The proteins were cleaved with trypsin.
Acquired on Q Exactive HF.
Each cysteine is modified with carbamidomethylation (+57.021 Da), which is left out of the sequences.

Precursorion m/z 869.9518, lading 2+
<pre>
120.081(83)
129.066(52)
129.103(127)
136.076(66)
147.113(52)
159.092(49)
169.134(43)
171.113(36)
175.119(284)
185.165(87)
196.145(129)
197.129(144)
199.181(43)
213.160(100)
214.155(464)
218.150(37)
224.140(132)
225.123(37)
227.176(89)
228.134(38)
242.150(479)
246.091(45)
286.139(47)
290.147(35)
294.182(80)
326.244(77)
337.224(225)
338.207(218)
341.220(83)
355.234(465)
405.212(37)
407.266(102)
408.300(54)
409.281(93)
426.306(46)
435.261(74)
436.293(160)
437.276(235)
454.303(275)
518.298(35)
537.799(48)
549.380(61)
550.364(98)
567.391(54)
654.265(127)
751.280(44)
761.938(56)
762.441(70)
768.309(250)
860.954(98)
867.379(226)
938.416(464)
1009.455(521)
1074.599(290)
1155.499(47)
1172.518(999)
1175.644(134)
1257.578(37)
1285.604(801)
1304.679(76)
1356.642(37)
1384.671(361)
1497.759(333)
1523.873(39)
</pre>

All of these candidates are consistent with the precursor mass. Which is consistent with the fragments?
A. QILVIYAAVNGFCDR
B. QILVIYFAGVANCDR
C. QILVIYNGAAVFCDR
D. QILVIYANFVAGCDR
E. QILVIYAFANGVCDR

A, i.e. QILVIYAAVNGFCDR.

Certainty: confident, 99%
Peak assignments: {"y10": 1172.518, "y11": 1285.604, "y9": 1009.455, "b2": 242.150, "b3": 355.234, "y8": 938.416, "a2": 214.155, "y12": 1384.671, "y13": 1497.759, "y1": 175.119, "b4": 454.303, "y6": 768.309, "b4-NH3": 437.276, "y7": 867.379, "b3-H2O": 337.224, "b3-NH3": 338.207, "b4-H2O": 436.293, "b2-H2O": 224.140, "y5": 654.265, "LV internal": 213.160, "b5-NH3": 550.364, "p-H2O^2": 860.954, "IL internal": 227.176, "LV-CO internal": 185.165, "imm. F": 120.081, "ILV internal": 326.244, "imm. Y": 136.076, "b5-H2O": 549.380, "b5": 567.391, "y10-NH3": 1155.499, "a4": 426.306, "y6-NH3": 751.280, "IL-CO internal": 199.181, "YAAV internal": 405.212, "b2-NH3": 225.123, "AV internal": 171.113, "y2": 290.147}